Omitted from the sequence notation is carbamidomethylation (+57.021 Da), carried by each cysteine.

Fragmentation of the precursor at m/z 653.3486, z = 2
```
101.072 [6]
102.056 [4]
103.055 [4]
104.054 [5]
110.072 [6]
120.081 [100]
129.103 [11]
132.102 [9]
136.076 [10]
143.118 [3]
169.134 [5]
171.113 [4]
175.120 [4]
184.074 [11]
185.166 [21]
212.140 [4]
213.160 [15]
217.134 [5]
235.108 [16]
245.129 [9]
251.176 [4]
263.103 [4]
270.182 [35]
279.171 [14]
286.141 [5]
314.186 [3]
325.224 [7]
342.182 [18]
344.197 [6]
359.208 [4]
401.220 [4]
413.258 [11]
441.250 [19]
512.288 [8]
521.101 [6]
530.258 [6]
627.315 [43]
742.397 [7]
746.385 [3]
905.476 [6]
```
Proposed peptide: VLGMPPFVADFL, 99%
Mods: none | Molecular formula: C64H96N12O15S | Monoisotopic mass: 1304.6839 Da | Precursor error: -0.9 ppm | Bonds covered: 6 of 11 | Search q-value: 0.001 | Protein's organism: Neurospora crassa | Residues whose order the peaks leave open: V1-L2, P5-F7, V8-D10
Interpreted peaks: 132.102: y1; 279.171: y2; 905.476: y8; 213.160: b2; 270.182: b3; 401.220: b4; 742.397: b7; 185.166: a2; 143.118: LG-CO internal; 171.113: LG internal; 217.134: PF-CO internal; 235.108: DF-CO internal; 245.129: PF internal; 263.103: DF internal; 286.141: VAD internal; 342.182: PPF internal; 344.197: PFV internal; 441.250: PPFV internal; 512.288: PPFVA internal; 530.258: PFVAD internal; 627.315: PPFVAD internal; 104.054: imm M; 120.081: imm F

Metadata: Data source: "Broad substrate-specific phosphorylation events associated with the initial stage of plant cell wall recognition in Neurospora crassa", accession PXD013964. The sample analysed here came from Neurospora crassa. The sample: strain: FGSC 2489; genotype: wild type; medium: Vogel's salts, pre-grown on 2% sucrose; treatment: D-xylose; dose: 2 mM; time: 2 minute. Peptides were produced with trypsin as the protease. Instrument = Q Exactive.